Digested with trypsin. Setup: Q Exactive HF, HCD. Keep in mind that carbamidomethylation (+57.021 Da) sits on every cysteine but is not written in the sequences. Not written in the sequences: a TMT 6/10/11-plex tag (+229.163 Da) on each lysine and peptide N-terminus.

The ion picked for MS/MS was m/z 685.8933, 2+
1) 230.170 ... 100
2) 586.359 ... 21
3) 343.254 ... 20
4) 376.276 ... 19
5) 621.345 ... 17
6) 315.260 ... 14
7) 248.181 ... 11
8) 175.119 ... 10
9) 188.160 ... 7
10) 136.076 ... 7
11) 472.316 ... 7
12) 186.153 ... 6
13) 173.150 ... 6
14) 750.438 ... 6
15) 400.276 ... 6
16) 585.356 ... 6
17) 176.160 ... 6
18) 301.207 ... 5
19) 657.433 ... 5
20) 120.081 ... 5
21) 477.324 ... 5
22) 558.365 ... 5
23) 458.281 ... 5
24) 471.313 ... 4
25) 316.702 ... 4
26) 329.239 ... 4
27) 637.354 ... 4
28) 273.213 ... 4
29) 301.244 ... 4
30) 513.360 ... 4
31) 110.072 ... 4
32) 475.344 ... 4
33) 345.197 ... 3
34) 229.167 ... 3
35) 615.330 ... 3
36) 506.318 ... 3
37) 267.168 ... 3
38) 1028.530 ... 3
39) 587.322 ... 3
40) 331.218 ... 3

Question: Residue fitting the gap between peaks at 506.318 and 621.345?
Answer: The peaks are 115.027 apart, matching aspartate (D) with residue mass 115.027.

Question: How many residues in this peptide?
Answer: 7 residues long.

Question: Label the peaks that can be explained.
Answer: imm(Y) 136.08 | intact tag 230.17 | a1 315.26 | b1 343.25 | y1 376.28 | y2 477.32 | b2 506.32 | b3 621.35 | y3 637.35 | y4 750.44 | y6 1028.53

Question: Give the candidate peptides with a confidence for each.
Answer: LYDLCTK 99%

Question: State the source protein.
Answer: Bromo domain-containing protein (EMIHUDRAFT_441505, R1DFC2), residues 268 to 274.

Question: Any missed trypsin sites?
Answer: None were missed.

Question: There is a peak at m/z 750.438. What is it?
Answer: Ion: y4. m/z: 750.438. Corresponds to the last 4 residues (LCTK), charge 1+.